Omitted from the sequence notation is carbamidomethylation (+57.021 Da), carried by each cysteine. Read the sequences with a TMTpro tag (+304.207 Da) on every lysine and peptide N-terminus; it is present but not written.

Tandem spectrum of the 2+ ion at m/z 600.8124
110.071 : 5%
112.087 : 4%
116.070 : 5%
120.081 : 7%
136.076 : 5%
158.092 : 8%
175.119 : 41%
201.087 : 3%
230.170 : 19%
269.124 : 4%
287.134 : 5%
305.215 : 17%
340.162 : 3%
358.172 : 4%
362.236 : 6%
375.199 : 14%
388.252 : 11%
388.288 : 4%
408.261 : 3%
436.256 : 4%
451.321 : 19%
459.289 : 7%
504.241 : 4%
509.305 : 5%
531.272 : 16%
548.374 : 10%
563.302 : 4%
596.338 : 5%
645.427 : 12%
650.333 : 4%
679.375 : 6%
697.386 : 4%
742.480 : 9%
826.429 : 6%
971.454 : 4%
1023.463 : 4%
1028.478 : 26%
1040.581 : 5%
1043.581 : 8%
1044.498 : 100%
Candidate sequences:
- GFSTEAER (99%)
Calculated monoisotopic mass: 1199.6107 Da
Matched intensity: 31%
Source protein: Tetratricopeptide repeat protein 27 (Ttc27, Q8CD92)
Taxon: Mus musculus
Observed mass: 1199.610 Da
Identified fragments: y1 175.119, tag ion 305.215, y3 375.199, y1-NH3 158.092, imm F 120.081, b5 826.429, b4-H2O 679.375, b1 362.236, b2 509.305, b3 596.338, y2-NH3 287.134, imm R-NH3 112.087, y4 504.241, y3-NH3 358.172, b4 697.386

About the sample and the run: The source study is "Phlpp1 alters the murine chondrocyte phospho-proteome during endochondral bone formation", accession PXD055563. The sample originates from Mus musculus. Sample details: material: chondrocytes; extract: total protein (unenriched); fraction: 07. Protein digestion was performed with trypsin. What were the spectra measured on? Orbitrap Fusion Lumos.